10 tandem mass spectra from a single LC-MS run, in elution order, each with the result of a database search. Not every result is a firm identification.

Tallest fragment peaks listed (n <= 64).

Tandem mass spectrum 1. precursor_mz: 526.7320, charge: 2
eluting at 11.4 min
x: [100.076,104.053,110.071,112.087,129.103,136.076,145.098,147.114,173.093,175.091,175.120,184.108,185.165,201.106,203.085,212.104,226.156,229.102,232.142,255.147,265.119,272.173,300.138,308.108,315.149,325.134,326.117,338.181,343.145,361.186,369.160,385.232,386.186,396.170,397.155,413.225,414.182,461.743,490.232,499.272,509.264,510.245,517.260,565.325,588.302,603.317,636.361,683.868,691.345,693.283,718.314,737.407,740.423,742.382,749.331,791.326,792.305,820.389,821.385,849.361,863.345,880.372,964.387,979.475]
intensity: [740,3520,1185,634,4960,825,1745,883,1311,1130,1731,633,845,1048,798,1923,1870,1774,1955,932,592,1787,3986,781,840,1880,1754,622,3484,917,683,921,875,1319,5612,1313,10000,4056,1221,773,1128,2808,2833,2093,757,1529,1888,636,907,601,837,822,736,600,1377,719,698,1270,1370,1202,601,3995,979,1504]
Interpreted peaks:
749.331 → y6
880.372 → y7
173.093 → b2
718.314 → b6
849.361 → b7
863.345 → y7-NH3
964.387 → y8-NH3
145.098 → a2
104.053 → immonium M
112.087 → immonium R-NH3
Call: ATMEREMNA
Confidence in the match: likely, 65%

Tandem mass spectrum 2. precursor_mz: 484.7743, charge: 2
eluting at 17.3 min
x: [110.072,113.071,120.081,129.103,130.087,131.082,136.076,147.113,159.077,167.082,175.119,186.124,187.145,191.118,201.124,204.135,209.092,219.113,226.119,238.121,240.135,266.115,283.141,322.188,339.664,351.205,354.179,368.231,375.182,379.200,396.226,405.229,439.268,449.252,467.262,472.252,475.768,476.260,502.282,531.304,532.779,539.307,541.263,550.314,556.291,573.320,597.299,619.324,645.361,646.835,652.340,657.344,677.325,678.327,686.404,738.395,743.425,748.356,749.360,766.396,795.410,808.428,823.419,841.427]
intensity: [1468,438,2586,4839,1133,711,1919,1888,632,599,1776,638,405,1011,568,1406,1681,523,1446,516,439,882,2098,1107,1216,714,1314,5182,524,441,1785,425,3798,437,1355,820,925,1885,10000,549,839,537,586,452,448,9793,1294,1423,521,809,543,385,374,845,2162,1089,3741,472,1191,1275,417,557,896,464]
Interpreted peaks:
175.119 → y1
405.229 → y3
502.282 → y4
573.320 → y5
686.404 → y6
743.425 → y7
226.119 → b2
283.141 → b3
396.226 → b4
467.262 → b5
556.291 → y5-NH3
823.419 → y8-NH3
209.092 → b2-NH3
266.115 → b3-NH3
379.200 → b4-NH3
449.252 → b5-H2O
678.327 → b7-NH3
368.231 → a4
439.268 → a5
475.768 → precursor-H2O++
476.260 → precursor-NH3++
Call: KN[Ammonia-loss]GIAPMVR
Confidence in the match: likely, 75%

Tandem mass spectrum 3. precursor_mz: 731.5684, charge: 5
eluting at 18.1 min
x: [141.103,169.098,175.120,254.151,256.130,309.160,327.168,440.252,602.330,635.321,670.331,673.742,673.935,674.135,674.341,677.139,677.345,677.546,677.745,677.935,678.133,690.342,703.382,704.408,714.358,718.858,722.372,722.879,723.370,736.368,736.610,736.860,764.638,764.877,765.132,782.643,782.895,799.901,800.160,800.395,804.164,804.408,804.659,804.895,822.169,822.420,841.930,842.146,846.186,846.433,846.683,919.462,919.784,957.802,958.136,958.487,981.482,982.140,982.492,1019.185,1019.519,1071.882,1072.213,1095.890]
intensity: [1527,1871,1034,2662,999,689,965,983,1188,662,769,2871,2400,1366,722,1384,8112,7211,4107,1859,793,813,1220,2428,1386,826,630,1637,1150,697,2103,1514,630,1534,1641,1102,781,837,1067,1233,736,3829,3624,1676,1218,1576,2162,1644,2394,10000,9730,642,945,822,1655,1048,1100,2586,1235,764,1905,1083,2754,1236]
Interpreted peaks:
175.120 → y1
602.330 → y6
703.382 → y7
919.462 → y26+++
957.802 → y27+++
981.482 → y28+++
1019.185 → y29+++
1071.882 → y31+++
677.139 → y33^5
440.252 → b5
800.395 → b24+++
822.420 → y8-H2O
254.151 → b3-H2O
677.345 → y33^5 13C
677.546 → y33^5 13C2
677.745 → y33^5 13C3
958.136 → y27+++ 13C
1019.519 → y29+++ 13C
1072.213 → y31+++ 13C
Call: GTIPASALADSAAEPAPERRPDQPESTPHTTASPAR isolated at M+1
Confidence in the match: likely, 65%

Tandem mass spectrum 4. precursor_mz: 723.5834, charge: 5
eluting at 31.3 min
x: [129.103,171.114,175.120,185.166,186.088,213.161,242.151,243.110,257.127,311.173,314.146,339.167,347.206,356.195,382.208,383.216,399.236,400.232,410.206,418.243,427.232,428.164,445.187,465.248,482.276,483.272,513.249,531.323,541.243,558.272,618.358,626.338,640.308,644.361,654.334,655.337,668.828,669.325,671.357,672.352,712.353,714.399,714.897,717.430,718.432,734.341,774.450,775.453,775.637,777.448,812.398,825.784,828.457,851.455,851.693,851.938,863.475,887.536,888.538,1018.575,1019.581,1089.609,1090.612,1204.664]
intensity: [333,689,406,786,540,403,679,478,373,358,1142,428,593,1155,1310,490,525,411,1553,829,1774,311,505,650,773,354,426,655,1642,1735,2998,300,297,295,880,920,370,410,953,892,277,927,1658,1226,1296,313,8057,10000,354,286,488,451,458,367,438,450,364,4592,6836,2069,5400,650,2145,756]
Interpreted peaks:
175.120 → y1
347.206 → y3
418.243 → y4
531.323 → y5
618.358 → y6
717.430 → y7
774.450 → y8
887.536 → y9
1018.575 → y10
1089.609 → y11
356.195 → b3
400.232 → y4-H2O
339.167 → b3-NH3
242.151 → internal LGA
243.110 → internal GAN
257.127 → internal ANA
314.146 → internal GANA
399.236 → internal ERL
718.432 → y7 13C
775.453 → y8 13C
888.538 → y9 13C
1019.581 → y10 13C
1090.612 → y11 13C
Call: QVQLDNTLLDLDGTDNKERLGANAMLGVSLATAR isolated at M+1
Confidence in the match: likely, 65%
Lower-ranked matches: QVQLDN[Deamidated]TLLDLDGTDNKERLGANAMLGVSLATAR - unlikely, 10%; QVQLDNTLLDLDGTDN[Deamidated]KERLGANAMLGVSLATAR - unlikely, 10%; QVQLDNTLLDLDGTDNKERLGAN[Deamidated]AMLGVSLATAR - unlikely, 5%
Either deamidation, or the instrument picked a heavier isotope.
Organism: Nitratidesulfovibrio vulgaris

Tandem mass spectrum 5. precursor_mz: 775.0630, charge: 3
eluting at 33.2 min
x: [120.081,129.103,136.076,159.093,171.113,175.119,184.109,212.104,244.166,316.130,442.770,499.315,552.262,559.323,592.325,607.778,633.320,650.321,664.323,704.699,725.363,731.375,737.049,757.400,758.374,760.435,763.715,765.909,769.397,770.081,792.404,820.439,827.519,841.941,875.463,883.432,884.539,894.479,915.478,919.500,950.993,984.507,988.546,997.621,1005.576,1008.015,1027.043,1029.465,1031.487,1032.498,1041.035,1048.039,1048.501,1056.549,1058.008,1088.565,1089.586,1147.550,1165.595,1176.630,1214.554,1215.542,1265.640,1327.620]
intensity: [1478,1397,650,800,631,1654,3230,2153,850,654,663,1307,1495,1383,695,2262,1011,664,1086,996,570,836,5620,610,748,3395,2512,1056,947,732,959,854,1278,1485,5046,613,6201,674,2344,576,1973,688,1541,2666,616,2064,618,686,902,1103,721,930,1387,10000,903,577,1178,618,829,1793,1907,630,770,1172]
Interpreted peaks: -
Call: no reliable match

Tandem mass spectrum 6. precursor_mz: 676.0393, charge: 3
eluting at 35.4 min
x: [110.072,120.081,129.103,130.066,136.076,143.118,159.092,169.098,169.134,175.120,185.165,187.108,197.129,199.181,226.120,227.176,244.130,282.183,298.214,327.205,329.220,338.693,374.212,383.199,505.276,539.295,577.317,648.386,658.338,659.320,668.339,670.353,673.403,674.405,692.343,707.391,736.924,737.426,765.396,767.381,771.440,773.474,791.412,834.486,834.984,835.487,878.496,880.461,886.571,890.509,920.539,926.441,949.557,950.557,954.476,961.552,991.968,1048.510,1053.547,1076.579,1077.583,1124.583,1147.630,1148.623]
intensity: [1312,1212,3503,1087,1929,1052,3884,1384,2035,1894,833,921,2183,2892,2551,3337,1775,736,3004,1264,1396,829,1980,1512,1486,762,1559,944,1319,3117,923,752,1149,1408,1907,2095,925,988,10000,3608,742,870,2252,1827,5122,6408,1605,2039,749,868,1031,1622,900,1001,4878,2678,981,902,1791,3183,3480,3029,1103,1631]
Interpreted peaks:
175.120 → y1
505.276 → y5
668.339 → y6
765.396 → y7
383.199 → y7++
648.386 → b6
890.509 → b8
961.552 → b9
1147.630 → b10
185.165 → a2
374.212 → internal LPY
110.072 → immonium H
136.076 → immonium Y
159.092 → immonium W
Call: LVHGQIIEAWLPYTGATR isolated at M+1
Confidence in the match: probable, 90%
Organism: Nitratidesulfovibrio vulgaris; Order taken from the database: L1-I6, I7-E8, T14-T17

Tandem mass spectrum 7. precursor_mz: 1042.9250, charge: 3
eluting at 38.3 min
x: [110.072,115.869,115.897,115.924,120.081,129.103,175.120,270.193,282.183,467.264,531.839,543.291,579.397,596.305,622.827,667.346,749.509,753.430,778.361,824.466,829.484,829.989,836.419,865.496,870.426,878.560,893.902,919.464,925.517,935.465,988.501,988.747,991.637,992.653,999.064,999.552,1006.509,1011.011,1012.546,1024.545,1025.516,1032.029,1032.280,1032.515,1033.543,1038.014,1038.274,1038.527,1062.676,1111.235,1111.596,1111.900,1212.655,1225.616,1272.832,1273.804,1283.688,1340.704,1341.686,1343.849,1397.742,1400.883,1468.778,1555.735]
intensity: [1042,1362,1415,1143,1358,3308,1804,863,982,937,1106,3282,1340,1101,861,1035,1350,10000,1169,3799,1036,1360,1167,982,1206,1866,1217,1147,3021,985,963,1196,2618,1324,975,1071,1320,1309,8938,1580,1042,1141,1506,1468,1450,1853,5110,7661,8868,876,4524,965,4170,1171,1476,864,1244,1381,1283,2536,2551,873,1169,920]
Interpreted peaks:
175.120 → y1
543.291 → y5
753.430 → y7
824.466 → y8
925.517 → y9
1012.546 → y10
1111.596 → y11
1212.655 → y12
1283.688 → y13
1340.704 → y14
1397.742 → y15
1468.778 → y16
270.193 → b2
579.397 → b5
749.509 → b7
878.560 → b8
991.637 → b9
1062.676 → b10
531.839 → b10++
1343.849 → b13
1400.883 → b14
829.484 → b16++
999.064 → b21-H2O++
999.552 → b21-NH3++
282.183 → internal IAP
467.264 → internal PLAGQ
596.305 → internal PLAGQE
829.989 → b16++ 13C
Call: RLPLVGLEIAPLAGQEAGGATVSTAPLPEAAR isolated at M+1
Confidence in the match: probable, 95%
Organism: Nitratidesulfovibrio vulgaris; Order taken from the database: R1-L2, P3-V5, G6-L7, P11-A13, Q15-E16, P26-L27, P28-A31

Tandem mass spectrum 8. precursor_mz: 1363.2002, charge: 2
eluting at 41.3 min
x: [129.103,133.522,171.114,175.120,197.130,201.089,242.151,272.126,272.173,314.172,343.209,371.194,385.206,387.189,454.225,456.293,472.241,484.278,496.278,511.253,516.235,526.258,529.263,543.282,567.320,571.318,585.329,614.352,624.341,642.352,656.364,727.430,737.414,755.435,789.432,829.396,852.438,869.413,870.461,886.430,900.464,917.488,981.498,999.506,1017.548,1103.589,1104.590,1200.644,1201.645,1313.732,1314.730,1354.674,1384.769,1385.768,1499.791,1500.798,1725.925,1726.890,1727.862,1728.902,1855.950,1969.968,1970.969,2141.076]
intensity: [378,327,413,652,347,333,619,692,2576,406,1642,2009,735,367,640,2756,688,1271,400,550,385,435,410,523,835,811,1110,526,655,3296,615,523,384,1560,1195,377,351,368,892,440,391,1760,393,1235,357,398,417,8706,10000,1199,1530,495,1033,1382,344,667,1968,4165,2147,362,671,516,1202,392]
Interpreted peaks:
175.120 → y1
272.173 → y2
343.209 → y3
456.293 → y4
571.318 → y5
789.432 → y7
917.488 → y8
1103.589 → y10
1200.644 → y11
1313.732 → y12
1384.769 → y13
1499.791 → y14
1969.968 → y18
171.114 → b2
242.151 → b3
371.194 → b4
484.278 → b5
585.329 → b6
642.352 → b7
755.435 → b8
870.461 → b9
999.506 → b10
900.464 → y8-NH3
567.320 → b6-H2O
624.341 → b7-H2O
737.414 → b8-H2O
852.438 → b9-H2O
981.498 → b10-H2O
614.352 → a7
201.089 → internal AE
272.126 → internal AAE
314.172 → internal AEI
387.189 → internal TGID
1104.590 → y10 13C
1201.645 → y11 13C
1314.730 → y12 13C
1385.768 → y13 13C
1500.798 → y14 13C
1970.969 → y18 13C
Call: VAAEITGIDEPEDALPSVQFADLAPR isolated at M+1
Confidence in the match: possible, 40%

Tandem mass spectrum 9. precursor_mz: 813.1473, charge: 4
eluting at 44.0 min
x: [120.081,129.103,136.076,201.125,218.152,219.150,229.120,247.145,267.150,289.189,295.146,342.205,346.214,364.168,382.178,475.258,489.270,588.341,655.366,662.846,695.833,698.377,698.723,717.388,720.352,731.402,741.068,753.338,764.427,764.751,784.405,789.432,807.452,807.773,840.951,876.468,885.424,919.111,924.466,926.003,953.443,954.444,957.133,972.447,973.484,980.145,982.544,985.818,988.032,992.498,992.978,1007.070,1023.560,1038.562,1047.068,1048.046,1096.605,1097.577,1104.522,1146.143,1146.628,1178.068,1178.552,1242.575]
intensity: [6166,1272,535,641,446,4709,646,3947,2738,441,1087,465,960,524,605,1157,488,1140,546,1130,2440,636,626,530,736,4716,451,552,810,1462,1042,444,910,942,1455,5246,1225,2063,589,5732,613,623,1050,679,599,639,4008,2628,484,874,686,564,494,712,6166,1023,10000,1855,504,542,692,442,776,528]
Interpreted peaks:
972.447 → y7
695.833 → y10++
753.338 → y11++
1104.522 → y17++
1178.068 → y18++
1242.575 → y19++
885.424 → y21+++
919.111 → y22+++
985.818 → y24+++
295.146 → b2
382.178 → b3
954.444 → y7-H2O
364.168 → b3-H2O
267.150 → a2
342.205 → internal LID
120.081 → immonium F
136.076 → immonium Y
Call: FFSLTGLEFSHHLIDDFRDPAYYTW[Oxidation]R
Confidence in the match: unlikely, 30%
Lower-ranked matches: FFSLTGLEFSHHLIDDFRDP[Oxidation]AYYTWR - unlikely, 5%
The fragments leave the site open.

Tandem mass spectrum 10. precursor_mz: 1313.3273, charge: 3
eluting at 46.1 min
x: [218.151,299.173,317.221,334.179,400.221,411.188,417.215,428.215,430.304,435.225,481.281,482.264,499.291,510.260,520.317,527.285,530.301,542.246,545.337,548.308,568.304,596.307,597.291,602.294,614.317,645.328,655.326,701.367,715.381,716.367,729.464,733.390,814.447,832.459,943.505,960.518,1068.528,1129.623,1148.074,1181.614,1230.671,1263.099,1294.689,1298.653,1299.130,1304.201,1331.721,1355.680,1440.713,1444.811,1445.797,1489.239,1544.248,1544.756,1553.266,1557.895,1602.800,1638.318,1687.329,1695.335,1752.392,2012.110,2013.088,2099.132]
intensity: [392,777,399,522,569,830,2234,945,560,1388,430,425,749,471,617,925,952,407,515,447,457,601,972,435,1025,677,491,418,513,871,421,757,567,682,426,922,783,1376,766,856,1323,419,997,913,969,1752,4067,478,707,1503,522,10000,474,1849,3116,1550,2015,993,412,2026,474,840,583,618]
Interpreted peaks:
1148.074 → y21++
1263.099 → y23++
1440.713 → y27++
1489.239 → y28++
1553.266 → y29++
1602.800 → y30++
1638.318 → y31++
1695.335 → y32++
334.179 → b3
435.225 → b4
548.308 → b5
733.390 → b7
832.459 → b8
960.518 → b9
1544.248 → y29-H2O++
1544.756 → y29-NH3++
417.215 → b4-H2O
530.301 → b5-H2O
645.328 → b6-NH3
715.381 → b7-H2O
716.367 → b7-NH3
814.447 → b8-H2O
943.505 → b9-NH3
520.317 → a5
299.173 → internal INA
400.221 → internal TINA
428.215 → internal EGLQ
Call: YGITINAVQPGNIATEGLQEQGEAYMASMASSIPLRR isolated at M+1
Confidence in the match: probable, 90%
Organism: Nitratidesulfovibrio vulgaris; Order taken from the database: Y1-I3, G11-A14, T15-E16, G17-R37

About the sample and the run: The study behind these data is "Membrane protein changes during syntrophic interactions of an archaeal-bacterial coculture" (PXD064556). Species in the dataset: Nitratidesulfovibrio vulgaris str. Hildenborough and Methanococcus maripaludis S2. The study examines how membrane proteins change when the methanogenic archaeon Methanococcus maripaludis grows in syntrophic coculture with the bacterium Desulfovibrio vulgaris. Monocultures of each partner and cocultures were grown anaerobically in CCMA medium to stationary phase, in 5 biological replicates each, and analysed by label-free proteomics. The sample: material: whole cells; medium: CCMA medium, anaerobic, 37 °C; time: stationary phase. Protease: trypsin. Fragment spectra were generated by HCD and measured on Orbitrap Exploris 480.